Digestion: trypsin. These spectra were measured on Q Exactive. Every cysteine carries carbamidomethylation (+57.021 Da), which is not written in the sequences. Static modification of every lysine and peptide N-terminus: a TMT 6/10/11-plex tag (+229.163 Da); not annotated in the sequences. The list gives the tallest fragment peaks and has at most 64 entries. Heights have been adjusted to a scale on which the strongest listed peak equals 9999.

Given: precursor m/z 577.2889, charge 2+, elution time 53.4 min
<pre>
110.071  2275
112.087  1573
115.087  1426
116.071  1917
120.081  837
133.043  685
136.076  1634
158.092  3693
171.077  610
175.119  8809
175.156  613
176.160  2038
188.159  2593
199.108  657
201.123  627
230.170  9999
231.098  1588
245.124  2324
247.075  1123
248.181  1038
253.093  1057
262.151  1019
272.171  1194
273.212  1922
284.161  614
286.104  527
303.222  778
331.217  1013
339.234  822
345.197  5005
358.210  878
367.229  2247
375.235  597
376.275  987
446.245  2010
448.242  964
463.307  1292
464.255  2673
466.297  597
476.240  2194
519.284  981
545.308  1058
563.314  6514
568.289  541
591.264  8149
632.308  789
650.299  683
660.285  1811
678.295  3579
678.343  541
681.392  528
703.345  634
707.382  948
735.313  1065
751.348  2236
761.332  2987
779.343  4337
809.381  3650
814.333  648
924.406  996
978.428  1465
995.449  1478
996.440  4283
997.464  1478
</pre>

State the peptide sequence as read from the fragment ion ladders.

The precursor ion at m/z 577.2889 carries charge 2+, so its neutral mass is 1152.563 Da.

Stepping through the y ions from the C-terminus, beginning from water plus a proton (19.018):
y1 175.119: +156.101 = R
y2 262.151: +87.032 = S
y3 375.235: +113.084 = L/I
y5 563.314: +188.079 = a gap, perhaps G + M, or S + T
y6 678.343: +115.029 = D
y7 809.381: +131.038 = M
Remaining mass between the last y ion and MH+: 344.19 = D with the terminal +229.16

b ladder from the N-terminus, baseline proton = 1.007:
b1 345.197: +344.190 = D with the terminal +229.16
b2 476.240: +131.043 = M
b3 591.264: +115.024 = D
b4 678.295: +87.031 = S
b5 779.343: +101.048 = T
Subtracting water and the last b ion from MH+: 356.22 = an unread stretch

So the match is DMDSTLSR, and its mass works out to 1152.565 Da. The ladders do not distinguish L from I.

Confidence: 0.99
Peaks accounted for: y1 (175.12); y2 (262.15); y3 (375.24); y5 (563.31); y6 (678.34); y7 (809.38); b1 (345.20); b2 (476.24); b3 (591.26); b4 (678.30); b5 (779.34); y1-NH3 (158.09); y2-NH3 (245.12); y3-NH3 (358.21); y5-H2O (545.31); b4-H2O (660.29); b5-H2O (761.33); a2 (448.24); a4 (650.30); a5 (751.35); precursor-H2O++ (568.29); int LS (201.12); int MD (247.08); immonium R-NH3 (112.09); cleaved tag (230.17)